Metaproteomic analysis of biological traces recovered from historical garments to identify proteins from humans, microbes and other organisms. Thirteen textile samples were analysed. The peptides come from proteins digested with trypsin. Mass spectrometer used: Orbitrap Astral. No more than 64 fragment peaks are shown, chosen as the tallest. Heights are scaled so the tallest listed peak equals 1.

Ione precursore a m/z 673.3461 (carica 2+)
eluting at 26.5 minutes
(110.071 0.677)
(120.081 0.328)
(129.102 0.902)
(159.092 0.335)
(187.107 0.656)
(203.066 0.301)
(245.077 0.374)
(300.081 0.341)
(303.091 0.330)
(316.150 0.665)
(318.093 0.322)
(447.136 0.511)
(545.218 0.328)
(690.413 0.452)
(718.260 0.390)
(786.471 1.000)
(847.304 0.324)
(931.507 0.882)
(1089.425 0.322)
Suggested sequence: DSDEIGGVVDVIK (confidence 90%)
Calculated monoisotopic mass: 1344.6773 Da | Backbone bonds with an ion: 4 of 12 | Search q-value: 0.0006
Assigned peaks: 129.102 [y_1-H2O], 203.066 [b_2], 300.081 [b_3-H2O], 318.093 [b_3], 447.136 [b_4], 786.471 [y_8]